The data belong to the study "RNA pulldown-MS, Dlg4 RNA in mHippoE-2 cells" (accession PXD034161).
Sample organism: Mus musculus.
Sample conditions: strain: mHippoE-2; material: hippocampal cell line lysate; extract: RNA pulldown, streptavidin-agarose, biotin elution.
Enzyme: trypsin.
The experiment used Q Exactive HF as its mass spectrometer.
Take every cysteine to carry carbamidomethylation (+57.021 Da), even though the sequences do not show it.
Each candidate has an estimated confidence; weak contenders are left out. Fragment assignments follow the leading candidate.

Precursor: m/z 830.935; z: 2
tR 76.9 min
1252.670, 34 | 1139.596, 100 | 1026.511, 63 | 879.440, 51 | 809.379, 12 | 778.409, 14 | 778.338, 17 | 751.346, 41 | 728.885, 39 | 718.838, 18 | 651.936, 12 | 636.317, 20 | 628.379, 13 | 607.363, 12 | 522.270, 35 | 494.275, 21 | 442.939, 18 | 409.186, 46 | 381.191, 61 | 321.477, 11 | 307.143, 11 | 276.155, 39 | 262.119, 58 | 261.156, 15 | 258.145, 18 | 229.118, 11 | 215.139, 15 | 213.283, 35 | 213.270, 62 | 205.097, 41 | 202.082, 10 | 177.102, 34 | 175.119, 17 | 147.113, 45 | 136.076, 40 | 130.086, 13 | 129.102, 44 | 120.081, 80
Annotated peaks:
* 147.113 = y1
* 276.155 = y2
* 636.317 = y6
* 751.346 = y7
* 879.440 = y8
* 1026.511 = y9
* 1139.596 = y10
* 1252.670 = y11
* 728.885 = y13++
* 205.097 = b2
* 262.119 = b3
* 409.186 = b4
* 522.270 = b5
* 129.102 = y1-H2O
* 130.086 = y1-NH3
* 258.145 = y2-H2O
* 177.102 = a2
* 381.191 = a4
* 494.275 = a5
* 229.118 = int(VE)
* 120.081 = immonium F
ID: GFGFILFKDSSSVEK (99%)
Mods: none
Chemical formula: C78H117N17O23
Theoretical neutral mass: 1659.8508 Da
Intensity explained: 73%
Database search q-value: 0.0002
From protein: Heterogeneous nuclear ribonucleoprotein A/B (Hnrnpab, Q99020)
Location: 117-131
Species: Mus musculus
Neutral mass: 1659.855 Da
Order not fixed by the main ion series: G1-F2, S10-V13